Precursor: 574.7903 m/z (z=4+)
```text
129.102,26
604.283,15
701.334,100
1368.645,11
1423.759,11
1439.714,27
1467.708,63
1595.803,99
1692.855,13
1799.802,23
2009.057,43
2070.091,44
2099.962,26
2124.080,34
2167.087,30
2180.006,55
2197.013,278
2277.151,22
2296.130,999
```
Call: GDDSRPGPWRPFVKPGGWRE (90%)
PTMs: none
Chemical formula: C104H150N32O28
Calculated monoisotopic mass: 2295.1297 Da
Organism: Bos taurus
Explained peaks:
604.283: y(5)
701.334: y(6)
1368.645: b(12)
1439.714: a(13)
1467.708: b(13)
1595.803: b(14)
1692.855: b(15)
2009.057: y(17)
2124.080: y(18)
2296.130: parent

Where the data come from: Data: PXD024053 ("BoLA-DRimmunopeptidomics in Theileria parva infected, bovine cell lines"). Sampled organism(s): Bos taurus. Immunopeptidomics of Theileria parva-infected bovine lymphocyte cell lines with defined BoLA genotypes, to identify parasite peptides presented by BoLA-I and BoLA-DR as candidate T-cell antigens. These runs hold BoLA-DR (ILA-21) eluted peptides from individual cell lines, split into pooled odd and even HPLC fractions. The workflow contained no protease digestion step.